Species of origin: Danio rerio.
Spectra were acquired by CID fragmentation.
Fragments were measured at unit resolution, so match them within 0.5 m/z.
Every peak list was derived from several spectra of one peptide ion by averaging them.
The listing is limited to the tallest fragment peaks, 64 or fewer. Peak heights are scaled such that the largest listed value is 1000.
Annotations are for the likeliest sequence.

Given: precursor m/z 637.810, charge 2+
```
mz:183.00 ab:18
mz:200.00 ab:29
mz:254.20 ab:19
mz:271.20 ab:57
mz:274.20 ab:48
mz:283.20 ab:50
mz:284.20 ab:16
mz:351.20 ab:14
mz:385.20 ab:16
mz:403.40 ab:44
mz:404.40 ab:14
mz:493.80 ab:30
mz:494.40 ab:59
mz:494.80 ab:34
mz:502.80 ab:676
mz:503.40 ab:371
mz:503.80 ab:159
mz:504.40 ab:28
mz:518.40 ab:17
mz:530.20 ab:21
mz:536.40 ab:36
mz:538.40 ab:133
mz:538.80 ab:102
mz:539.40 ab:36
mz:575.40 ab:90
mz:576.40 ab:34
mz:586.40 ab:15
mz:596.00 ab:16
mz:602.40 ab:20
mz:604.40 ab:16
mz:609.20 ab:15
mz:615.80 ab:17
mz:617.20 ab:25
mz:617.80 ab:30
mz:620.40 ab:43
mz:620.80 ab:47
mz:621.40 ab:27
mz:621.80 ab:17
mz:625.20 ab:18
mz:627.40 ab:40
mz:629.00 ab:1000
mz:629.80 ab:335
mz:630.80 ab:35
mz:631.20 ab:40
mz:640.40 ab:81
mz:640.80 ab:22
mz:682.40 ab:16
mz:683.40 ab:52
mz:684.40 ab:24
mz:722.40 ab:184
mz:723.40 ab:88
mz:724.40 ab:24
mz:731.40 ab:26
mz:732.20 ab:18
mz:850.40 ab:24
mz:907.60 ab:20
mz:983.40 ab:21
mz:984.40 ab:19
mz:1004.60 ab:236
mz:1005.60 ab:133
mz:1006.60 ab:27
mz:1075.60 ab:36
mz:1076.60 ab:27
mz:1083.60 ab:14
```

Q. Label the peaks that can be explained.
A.
* 274.20 = y2 +VR
* 403.40 = y3 +E
* 575.40 = y5 +GD
* 722.40 = y6 +F
* 850.40 = y7 +Q
* 907.60 = y8 +G
* 1004.60 = y9 +P
* 502.80 = y9^2
* 1075.60 = y10 +A
* 538.40 = y10^2
* 271.20 = b3 +QAA
* 254.20 = b3-NH3
* 351.20 = b4-NH3
* 536.40 = b6-NH3
* 682.40 = b7-H2O
* 683.40 = b7-NH3
* 983.40 = b10-H2O
* 629.00 = precursor-H2O^2
* 404.40 = y3 13C
* 576.40 = y5 13C
* 684.40 = b7-NH3 13C
* 723.40 = y6 13C
* 1005.60 = y9 13C
* 1076.60 = y10 13C

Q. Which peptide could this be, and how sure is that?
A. QAAPGQFGDEVR, very strong

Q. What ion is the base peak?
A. m/z 629.00 is assigned as precursor-H2O^2, that is, the whole peptide after loss of water.

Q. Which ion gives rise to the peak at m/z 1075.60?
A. What appears at m/z 1075.60 is y10, namely the last 10 residues (APGQFGDEVR), charge 1+.

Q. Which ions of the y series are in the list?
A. y2, y3, y5, y6, y7, y8, y9 and y10.

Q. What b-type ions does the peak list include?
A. b3.